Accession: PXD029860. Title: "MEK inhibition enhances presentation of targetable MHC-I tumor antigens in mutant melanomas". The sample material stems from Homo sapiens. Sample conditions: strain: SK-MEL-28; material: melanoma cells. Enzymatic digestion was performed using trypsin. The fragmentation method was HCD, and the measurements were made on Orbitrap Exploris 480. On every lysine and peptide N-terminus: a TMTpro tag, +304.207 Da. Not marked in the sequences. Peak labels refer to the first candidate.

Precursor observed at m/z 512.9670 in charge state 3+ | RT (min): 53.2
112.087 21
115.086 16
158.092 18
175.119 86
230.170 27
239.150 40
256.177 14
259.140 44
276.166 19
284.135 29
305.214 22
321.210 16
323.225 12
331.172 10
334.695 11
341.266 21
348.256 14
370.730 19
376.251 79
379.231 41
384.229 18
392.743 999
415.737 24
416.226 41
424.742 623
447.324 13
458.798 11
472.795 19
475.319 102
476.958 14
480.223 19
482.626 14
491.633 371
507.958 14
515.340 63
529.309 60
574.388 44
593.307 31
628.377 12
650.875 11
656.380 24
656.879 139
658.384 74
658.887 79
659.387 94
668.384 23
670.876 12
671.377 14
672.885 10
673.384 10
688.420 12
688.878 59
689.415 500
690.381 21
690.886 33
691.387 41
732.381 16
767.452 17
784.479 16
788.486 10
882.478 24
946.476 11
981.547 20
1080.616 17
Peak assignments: y7-CH4SO++ 392.743; y7++ 424.742; b4 689.415; precursor-CH4SO+++ 491.633; b2 475.319; y1 175.119; b1 376.251; y5-CH4SO 529.309; y2-NH3 259.140; b3 574.388; y7-NH3++ 416.226; y5 593.307; y7-H2O++ 415.737; whole tag 305.214; Imm-R-NH3 112.087; b6++ 472.795; y2 276.166; y4 480.223; y1-NH3 158.092; y7-CH4SO 784.479; y6-NH3 732.381; a1 348.256; a2 447.324; y8-NH3 946.476; b10-H2O++ M+1 673.384; b5 788.486; b10-H2O++ 672.885
Candidate: AVVDVRIGM(ox)TR 99%
Modified residues: oxidation on M9; Chemical formula: C59[13C]7H118N18[15N]2O19S; Error: +0.9 ppm; Bond coverage: 9 of 10; Organism: Homo sapiens; Observed mass: 1535.879 Da; Order not shown by the fragments: G8-M9